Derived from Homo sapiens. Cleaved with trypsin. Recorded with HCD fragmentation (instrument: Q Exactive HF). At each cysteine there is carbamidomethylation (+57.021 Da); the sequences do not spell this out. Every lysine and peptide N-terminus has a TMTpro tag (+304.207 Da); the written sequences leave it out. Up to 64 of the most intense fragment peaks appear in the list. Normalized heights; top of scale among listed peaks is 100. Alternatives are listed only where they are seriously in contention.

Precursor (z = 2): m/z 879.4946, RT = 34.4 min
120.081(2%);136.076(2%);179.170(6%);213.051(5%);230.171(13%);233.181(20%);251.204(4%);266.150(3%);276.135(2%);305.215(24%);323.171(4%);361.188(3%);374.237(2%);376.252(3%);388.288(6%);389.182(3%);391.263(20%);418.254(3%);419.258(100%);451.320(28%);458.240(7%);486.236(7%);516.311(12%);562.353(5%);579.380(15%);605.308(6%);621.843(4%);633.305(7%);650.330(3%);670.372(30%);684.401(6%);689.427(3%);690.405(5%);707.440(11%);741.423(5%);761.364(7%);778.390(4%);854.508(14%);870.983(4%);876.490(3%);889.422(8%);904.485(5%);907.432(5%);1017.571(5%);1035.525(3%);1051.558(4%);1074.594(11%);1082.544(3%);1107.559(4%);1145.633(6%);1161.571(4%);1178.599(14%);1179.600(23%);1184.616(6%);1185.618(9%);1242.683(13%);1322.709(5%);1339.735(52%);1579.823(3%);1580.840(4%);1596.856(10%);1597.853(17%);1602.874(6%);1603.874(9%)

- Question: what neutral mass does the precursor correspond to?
  By the relation M = (m/z − 1.00728) × 2, M is 1756.975 Da.

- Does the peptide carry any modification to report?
  No modification to report.

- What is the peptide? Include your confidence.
  NPPAGYFQQK
ID confidence: 0.99

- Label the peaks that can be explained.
  - 451.32: y1
- 579.38: y2
- 707.44: y3
- 854.51: y4
- 1017.57: y5
- 1074.59: y6
- 1145.63: y7
- 1242.68: y8
- 621.84: y8 2+
- 1339.74: y9
- 670.37: y9 2+
- 419.26: b1
- 516.31: b2
- 684.40: b4
- 741.42: b5
- 904.49: b6
- 1051.56: b7
- 562.35: y2-NH3
- 689.43: y3-H2O
- 690.41: y3-NH3
- 1322.71: y9-NH3
- 391.26: a1
- 876.49: a6
- 870.98: p-NH3 2+
- 266.15: PPA internal
- 276.14: FQ internal
- 323.17: PPAG internal
- 389.18: PAGY internal
- 486.24: PPAGY internal
- 633.31: PPAGYF internal
- 120.08: F immonium
- 136.08: Y immonium
- 305.22: intact tag

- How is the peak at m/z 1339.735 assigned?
  That's y9 at m/z 1339.735, in other words the last 9 residues (PPAGYFQQK), charge 1+.

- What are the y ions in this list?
  y1, y2, y3, y4, y5, y6, y7, y8 and y9.

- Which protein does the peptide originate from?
  DENN domain-containing protein 2D (DENND2D, Q9H6A0), residues 443 to 452.